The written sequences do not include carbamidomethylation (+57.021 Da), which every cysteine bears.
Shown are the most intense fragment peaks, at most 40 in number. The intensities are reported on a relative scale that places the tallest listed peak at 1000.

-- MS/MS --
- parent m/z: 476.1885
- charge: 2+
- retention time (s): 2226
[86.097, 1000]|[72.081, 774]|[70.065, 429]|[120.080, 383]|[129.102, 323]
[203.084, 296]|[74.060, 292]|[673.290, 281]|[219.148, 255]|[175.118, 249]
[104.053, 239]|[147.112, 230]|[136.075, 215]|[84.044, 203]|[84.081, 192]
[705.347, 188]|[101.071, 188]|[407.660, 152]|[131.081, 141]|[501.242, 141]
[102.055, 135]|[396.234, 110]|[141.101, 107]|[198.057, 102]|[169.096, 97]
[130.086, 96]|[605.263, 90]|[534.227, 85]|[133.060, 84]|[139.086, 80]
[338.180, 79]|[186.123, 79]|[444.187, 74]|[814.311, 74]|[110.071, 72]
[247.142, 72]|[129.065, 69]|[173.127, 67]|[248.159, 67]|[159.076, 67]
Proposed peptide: M(+15.99)MGDYYR (65%); MM(+15.99)GDYYR (30%)
Species: Sparus aurata | Observed mass: 950.362 Da
Identified fragments (top candidate): y(1) = 175.118, y(2) = 338.180, y(3) = 501.242, y(5) = 673.290, precursor-64(2+) = 444.187, Imm-M = 104.053, Imm-Y = 136.075

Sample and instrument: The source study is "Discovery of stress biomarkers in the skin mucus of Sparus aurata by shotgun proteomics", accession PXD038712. The sample comes from Sparus aurata. Conditions of this sample: material: skin mucus; treatment: hypoxia. The digest was prepared with trypsin. Measurements were performed with Q Exactive as the instrument.